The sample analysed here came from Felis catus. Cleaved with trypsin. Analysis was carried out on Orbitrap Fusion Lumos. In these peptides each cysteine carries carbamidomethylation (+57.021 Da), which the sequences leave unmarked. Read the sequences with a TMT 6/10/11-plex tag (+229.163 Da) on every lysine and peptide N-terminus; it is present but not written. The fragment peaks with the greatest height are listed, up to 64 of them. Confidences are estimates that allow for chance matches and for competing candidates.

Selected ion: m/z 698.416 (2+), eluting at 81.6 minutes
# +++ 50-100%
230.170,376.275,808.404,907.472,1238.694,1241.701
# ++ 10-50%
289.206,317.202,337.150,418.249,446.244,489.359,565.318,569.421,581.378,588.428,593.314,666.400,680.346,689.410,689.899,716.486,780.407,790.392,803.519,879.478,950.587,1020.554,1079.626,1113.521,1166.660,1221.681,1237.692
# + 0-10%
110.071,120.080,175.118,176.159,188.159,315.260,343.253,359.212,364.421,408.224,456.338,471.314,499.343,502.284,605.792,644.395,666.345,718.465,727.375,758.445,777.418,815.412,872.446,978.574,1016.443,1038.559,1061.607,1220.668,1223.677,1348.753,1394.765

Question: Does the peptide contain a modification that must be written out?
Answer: None to report.

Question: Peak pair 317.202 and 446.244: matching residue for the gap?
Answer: They sit 129.042 apart, and that matches glutamate (E) (residue mass 129.043).

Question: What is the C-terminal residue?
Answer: Lysine, written K.

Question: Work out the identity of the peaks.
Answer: 376.275 (y1 +K), 489.359 (y2 +L), 588.428 (y3 +V), 716.486 (y4 +Q), 803.519 (y5 +S), 950.587 (y6 +F), 1079.626 (y7 +E), 317.202 (b1 +S), 446.244 (b2 +E), 593.314 (b3 +F), 680.346 (b4 +S), 808.404 (b5 +Q), 907.472 (b6 +V), 1020.554 (b7 +L), 790.392 (b5-18), 289.206 (a1), 418.249 (a2), 565.318 (a3), 780.407 (a5), 879.478 (a6), 689.410 (precursor-18^2+), 689.899 (precursor-17^2+), 120.080 (Imm-F), 230.170 (tag ion)

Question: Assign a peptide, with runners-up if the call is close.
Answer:
#1 SEFSQVLK	99%